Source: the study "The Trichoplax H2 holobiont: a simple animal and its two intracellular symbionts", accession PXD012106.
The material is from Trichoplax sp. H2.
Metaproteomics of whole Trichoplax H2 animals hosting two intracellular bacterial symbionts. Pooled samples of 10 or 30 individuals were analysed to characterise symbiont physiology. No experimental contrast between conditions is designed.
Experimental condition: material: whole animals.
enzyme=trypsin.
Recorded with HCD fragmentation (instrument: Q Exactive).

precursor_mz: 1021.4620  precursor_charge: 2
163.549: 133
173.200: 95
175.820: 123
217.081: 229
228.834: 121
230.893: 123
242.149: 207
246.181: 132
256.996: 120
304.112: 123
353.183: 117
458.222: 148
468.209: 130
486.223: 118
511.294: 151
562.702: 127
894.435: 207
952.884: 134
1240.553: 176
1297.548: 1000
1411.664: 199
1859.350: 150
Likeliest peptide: SESSLQIGGC(+57.02)EGPEAMYVK
Reliability: fairly high
Mods: carbamidomethylation on C10 | Elemental formula: C85H136N22O32S2 | Monoisotopic mass: 2040.9132 Da | From protein: Elongin-C (TRIADDRAFT_37956, B3S185)
Annotation: 246.181 y2 +VK, 894.435 y8, 1297.548 y12, 217.081 b2 +SE, 304.112 b3 +S, 486.223 b5-H2O, 242.149 int. LQ